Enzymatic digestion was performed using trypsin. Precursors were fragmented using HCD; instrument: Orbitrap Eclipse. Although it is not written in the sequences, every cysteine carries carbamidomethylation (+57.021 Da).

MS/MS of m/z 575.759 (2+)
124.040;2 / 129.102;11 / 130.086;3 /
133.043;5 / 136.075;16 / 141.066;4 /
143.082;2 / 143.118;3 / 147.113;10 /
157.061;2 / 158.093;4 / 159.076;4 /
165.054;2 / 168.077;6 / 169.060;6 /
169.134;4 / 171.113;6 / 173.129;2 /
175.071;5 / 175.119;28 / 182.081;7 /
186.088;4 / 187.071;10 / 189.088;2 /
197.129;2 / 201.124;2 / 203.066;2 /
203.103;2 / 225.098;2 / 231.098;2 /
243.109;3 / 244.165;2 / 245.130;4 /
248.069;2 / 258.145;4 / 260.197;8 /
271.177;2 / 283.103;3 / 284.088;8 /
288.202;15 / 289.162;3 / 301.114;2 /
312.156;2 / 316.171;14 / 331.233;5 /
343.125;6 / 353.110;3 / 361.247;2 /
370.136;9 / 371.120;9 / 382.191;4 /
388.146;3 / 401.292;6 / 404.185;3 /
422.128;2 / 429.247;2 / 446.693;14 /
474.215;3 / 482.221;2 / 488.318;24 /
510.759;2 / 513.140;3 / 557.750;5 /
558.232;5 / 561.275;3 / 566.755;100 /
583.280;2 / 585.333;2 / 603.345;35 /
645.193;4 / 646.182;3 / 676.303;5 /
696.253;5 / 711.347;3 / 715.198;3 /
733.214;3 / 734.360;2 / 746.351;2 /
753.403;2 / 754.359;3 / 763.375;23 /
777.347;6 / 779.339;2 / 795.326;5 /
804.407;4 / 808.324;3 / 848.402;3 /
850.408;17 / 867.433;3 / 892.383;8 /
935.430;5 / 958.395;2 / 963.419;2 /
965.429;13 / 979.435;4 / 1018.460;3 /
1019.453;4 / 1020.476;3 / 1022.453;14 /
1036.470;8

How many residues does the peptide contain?
Its length is 10 residues.

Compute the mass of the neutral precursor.
Result 1149.503 Da; calc: (m/z − 1.00728) × 2.

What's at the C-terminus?
Residue: arginine (R).

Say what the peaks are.
y1	175.119
y2	288.202
y4	488.318
y5	603.345
y6	763.375
y6++	382.191
y7	850.408
y8	965.429
y9	1022.453
b2	186.088
b3	301.114
b4	388.146
y2-NH3	271.177
y5-H2O	585.333
y6-NH3	746.351
y8-H2O++	474.215
b2-H2O	168.077
b2-NH3	169.060
b3-H2O	283.103
b3-NH3	284.088
b4-H2O	370.136
b4-NH3	371.120
b6-H2O	645.193
b6-NH3	646.182
b7-NH3	733.214
b9-H2O	958.395
a2	158.093
parent-H2O++	566.755
int SI-CO	173.129
int DS-CO	175.071
int SI	201.124
int DS	203.066
int SC	248.069
immonium C(cam)	133.043

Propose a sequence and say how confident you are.
- QGDSCDSIIR (confidence 99%)

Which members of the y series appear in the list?
y1, y2, y4, y5, y6, y7, y8 and y9.